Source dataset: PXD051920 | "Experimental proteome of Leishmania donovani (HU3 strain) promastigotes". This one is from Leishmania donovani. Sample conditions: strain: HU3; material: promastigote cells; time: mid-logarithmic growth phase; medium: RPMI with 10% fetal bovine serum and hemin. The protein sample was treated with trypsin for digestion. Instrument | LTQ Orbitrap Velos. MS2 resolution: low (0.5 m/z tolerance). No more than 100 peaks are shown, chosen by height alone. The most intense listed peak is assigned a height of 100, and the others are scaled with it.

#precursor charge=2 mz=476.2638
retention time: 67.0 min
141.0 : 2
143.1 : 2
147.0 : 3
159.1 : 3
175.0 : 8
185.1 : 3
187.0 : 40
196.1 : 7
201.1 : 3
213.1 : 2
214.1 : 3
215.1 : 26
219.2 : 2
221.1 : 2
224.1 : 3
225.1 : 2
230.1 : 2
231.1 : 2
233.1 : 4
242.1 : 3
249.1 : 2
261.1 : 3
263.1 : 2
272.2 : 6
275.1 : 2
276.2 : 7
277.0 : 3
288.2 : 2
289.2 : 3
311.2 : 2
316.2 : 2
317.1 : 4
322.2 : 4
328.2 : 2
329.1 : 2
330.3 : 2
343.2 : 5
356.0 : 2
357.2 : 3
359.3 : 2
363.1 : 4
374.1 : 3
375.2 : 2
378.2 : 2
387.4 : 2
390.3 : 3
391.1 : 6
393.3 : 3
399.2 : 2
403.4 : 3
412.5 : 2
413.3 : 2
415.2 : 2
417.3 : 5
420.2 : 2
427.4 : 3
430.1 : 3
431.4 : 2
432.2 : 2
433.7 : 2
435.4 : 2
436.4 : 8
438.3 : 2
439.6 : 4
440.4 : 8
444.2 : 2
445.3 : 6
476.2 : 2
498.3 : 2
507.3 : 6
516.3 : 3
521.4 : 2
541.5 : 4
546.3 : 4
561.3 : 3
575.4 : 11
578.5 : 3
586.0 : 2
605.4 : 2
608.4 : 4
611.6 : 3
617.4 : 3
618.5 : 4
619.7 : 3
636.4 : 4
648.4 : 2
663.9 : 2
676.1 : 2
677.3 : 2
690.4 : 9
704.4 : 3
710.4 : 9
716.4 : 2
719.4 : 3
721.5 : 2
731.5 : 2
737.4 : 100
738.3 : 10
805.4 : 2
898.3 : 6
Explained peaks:
y1 147.0
y3 289.2
y5 507.3
y6 636.4
y7 737.4
b2 215.1
b3 316.2
b4 445.3
b5 516.3
y3-NH3 272.2
y7-H2O 719.4
b7-H2O 716.4
a2 187.0
a3 288.2
y7 isotope 738.3
Rank 1: TITEAFAAK
How sure: 0.99
Monoisotopic mass: 950.5073 Da
Precursor mass error: +6.0 ppm
Explained intensity: 44%
Bond coverage: 6 of 8
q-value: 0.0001
Residues the ladder does not order: T1-I2